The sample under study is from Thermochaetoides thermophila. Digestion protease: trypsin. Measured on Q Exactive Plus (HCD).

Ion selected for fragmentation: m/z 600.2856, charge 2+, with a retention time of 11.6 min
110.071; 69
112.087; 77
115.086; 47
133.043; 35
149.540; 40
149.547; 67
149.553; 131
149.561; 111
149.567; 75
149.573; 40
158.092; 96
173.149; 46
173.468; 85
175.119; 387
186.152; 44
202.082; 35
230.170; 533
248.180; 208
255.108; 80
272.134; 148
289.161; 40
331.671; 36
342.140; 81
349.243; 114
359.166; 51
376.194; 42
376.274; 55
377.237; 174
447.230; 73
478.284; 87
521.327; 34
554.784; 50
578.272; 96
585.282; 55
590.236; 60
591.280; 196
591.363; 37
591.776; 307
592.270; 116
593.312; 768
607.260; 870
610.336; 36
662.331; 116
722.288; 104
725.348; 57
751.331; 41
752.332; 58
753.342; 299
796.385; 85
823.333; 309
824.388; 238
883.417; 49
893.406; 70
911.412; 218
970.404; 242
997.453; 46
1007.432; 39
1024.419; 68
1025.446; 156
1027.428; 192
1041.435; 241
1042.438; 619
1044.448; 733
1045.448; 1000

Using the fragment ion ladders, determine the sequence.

Precursor m/z = 600.2856, charge = 2+, neutral mass = 1198.557 Da.

Series: y; read from: C-terminus; start: water plus a proton (19.018):
y1 175.119: +156.101 = R
y2 289.161: +114.042 = N
y3 376.194: +87.033 = S
y4 447.230: +71.036 = A
y5 607.260: +160.030 = C(+57.02)
y6 722.288: +115.028 = D
y7 823.333: +101.045 = T
From the end of the y ladder to the whole peptide (MH+): 376.23 = F with the terminal +229.16

b-ion series, N-terminus onward, starting at 1.007 (a proton):
b1 377.237: +376.230 = F with the terminal +229.16
b2 478.284: +101.047 = T
b3 593.312: +115.028 = D
b4 753.342: +160.030 = C(+57.02)
b6 911.412: +158.070 = tentatively A + S, or G + T, order unknown
b7 1025.446: +114.034 = N
How far from the last b ion to MH+ minus water? 156.11 = R

So the match is [TMT6plex]-FTDC[Carbamidomethyl]ASNR, and its mass works out to 1198.560 Da.

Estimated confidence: confident, 99%
Fragment annotation: y1 at 175.119, y2 at 289.161, y3 at 376.194, y4 at 447.230, y5 at 607.260, y6 at 722.288, y7 at 823.333, b1 at 377.237, b2 at 478.284, b3 at 593.312, b4 at 753.342, b6 at 911.412, b7 at 1025.446, y1-NH3 at 158.092, y2-NH3 at 272.134, y3-NH3 at 359.166, y5-NH3 at 590.236, b6-H2O at 893.406, a1 at 349.243, a4 at 725.348, a6 at 883.417, a7 at 997.453, precursor-H2O(2+) at 591.280, precursor-NH3(2+) at 591.776, int SN at 202.082, R-NH3 immonium at 112.087, C(cam) immonium at 133.043, cleaved tag at 230.170